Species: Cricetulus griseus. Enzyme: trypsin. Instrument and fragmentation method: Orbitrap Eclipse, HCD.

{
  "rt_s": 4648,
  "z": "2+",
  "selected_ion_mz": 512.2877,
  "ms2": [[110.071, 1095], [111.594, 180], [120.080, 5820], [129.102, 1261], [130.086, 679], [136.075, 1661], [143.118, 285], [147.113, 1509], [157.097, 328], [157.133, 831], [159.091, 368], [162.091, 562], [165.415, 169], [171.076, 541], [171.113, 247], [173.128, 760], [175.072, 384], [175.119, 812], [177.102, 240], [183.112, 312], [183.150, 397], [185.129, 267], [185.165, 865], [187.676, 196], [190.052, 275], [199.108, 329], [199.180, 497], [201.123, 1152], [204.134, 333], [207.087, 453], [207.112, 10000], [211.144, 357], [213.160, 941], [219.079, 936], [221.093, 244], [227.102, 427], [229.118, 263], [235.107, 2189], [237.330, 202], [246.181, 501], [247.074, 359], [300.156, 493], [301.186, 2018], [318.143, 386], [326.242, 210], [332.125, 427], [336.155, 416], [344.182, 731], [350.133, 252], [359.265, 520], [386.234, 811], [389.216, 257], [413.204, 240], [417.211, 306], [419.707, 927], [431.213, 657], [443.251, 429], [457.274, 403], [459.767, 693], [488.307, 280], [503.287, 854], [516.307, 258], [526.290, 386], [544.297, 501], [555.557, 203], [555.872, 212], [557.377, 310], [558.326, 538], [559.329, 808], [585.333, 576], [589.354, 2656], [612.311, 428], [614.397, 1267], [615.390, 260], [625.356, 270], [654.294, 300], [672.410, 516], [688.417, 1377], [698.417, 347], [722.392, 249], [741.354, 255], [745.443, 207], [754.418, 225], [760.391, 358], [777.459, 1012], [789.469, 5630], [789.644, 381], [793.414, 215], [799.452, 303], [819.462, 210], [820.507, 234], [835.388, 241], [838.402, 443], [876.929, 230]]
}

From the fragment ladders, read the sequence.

Since the precursor at m/z 512.2877 has charge 2+, its neutral mass is 1022.561 Da.

Reading from the C-terminal end, the y series starts at water plus a proton (19.018):
y1 147.113: +128.095 = K
y2 246.181: +99.068 = V
y3 359.265: +113.084 = L/I
y4 488.307: +129.042 = E
y5 589.354: +101.047 = T
y6 688.417: +99.063 = V
y7 789.469: +101.052 = T
MH+ minus the last y ion: 234.10 = a mass that would fit A + Y, or F + S, or H + P

Take a proton (1.007) as the start and read the b series from the N-terminus:
b2 235.107: +234.100 = a mass that would fit A + Y, or F + S, or H + P
b3 336.155: +101.048 = T

That gives [234.100 Da]TVTELVK; these steps do not settle the rest. Each L may be isoleucine.

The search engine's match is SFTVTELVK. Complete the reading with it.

234.100: SF, 234.100 by calculation
The peptide's calculated mass is 1022.565 Da.

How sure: confident
Assignments: immonium F at 120.08 | y_1-H2O at 129.10 | y_1-NH3 at 130.09 | y_1 at 147.11 | int. TV-CO at 173.13 | int. TV-H2O at 183.11 | int. LV-CO at 185.17 | int. TV at 201.12 | a_2 at 207.11 | int. LV at 213.16 | b_2 at 235.11 | y_2 at 246.18 | b_3-H2O at 318.14 | b_3 at 336.16 | int. TEL at 344.18 | y_3 at 359.27 | y_7-H2O(2+) at 386.23 | b_4-H2O at 417.21 | int. TVTE at 431.21 | int. VTEL at 443.25 | y_8-H2O(2+) at 459.77 | y_4 at 488.31 | p-H2O(2+) at 503.29 | y_5 at 589.35 | y_6 at 688.42 | b_7-H2O at 760.39 | y_7 at 789.47